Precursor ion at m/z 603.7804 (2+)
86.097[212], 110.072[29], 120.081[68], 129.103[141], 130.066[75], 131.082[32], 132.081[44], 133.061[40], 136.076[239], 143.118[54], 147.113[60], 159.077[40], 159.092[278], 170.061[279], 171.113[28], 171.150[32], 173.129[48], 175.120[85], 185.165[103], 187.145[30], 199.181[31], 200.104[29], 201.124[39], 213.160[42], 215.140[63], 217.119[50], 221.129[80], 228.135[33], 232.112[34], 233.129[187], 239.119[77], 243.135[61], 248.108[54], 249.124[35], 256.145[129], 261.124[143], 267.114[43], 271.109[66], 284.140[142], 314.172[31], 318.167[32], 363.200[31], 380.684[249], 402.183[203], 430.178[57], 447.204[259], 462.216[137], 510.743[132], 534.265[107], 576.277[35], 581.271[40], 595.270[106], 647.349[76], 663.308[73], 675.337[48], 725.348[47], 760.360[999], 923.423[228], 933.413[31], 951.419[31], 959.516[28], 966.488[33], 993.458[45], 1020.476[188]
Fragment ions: 175.120 y(1) +R; 534.265 y(5); 663.308 y(6) +E; 760.360 y(7) +P; 380.684 y(7)^2; 923.423 y(8) +Y; 462.216 y(8)^2; 1020.476 y(9) +P; 510.743 y(9)^2; 284.140 b(2) +WP; 447.204 b(3) +Y; 256.145 a(2); 595.270 p-NH3^2; 131.082 internal SA-CO; 159.077 internal SA; 233.129 internal PY-CO; 261.124 internal PY; 136.076 immonium Y; 159.092 immonium W
Ranked matches:
1. WPYPESSANR	very high
Mods: none
Molecular formula: C54H75N15O17
Theoretical neutral mass: 1205.5465 Da
Explained intensity: 58%
Bond coverage: 6 of 9
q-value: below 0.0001
Order not shown by the fragments: S6-N9

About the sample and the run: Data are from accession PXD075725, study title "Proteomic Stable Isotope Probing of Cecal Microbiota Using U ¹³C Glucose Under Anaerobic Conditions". Recorded for this sample: organism: mouse cecal microbiota; treatment: 100% U-13C glucose labelling; medium: deoxygenated M9 medium with 0.3 g/L sodium thioglycolate; setting: anaerobic incubation. Proteolysis was carried out with trypsin. Precursors were fragmented using HCD; instrument: Orbitrap Fusion Lumos.